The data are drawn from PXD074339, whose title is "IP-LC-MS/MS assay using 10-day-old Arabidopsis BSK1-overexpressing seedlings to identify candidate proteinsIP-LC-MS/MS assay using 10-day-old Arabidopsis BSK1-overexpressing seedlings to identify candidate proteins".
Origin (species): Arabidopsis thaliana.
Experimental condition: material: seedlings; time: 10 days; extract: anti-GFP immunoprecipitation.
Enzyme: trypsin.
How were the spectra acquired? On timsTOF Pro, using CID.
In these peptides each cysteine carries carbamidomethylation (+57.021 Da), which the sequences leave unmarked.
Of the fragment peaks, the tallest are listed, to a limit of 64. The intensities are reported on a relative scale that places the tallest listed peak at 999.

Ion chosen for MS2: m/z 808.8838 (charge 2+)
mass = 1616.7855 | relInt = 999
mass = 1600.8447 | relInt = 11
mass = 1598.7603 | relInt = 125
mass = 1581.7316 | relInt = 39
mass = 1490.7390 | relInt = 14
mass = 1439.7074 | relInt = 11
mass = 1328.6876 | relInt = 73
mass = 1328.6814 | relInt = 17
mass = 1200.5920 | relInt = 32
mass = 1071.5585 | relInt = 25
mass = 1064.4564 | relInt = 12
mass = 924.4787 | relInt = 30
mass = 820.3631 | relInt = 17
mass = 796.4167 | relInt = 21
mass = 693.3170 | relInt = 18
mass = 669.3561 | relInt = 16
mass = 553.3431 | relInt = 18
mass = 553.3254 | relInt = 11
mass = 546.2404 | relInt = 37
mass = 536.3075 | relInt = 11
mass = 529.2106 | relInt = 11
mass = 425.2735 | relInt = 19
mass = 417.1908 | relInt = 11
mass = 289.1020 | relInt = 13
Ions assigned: 425.2735 (y3); 553.3254 (y4); 796.4167 (y6); 924.4787 (y7); 1071.5585 (y8); 1200.5920 (y9); 1328.6814 (y10); 289.1020 (b2); 417.1908 (b3); 546.2404 (b4); 693.3170 (b5); 1064.4564 (b8); 536.3075 (y4-17); 1439.7074 (y11-17); 529.2106 (b4-17); 1616.7855 (parent)
First choice: CQKEFQQDQHLR [0.90]
Calculated monoisotopic mass: 1615.7525 Da; Backbone bonds with an ion: 7 of 11; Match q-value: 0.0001; From protein: 2S seed storage protein 4 (AT2S4, P15460); Protein positions: 45-56; Neutral mass: 1615.753 Da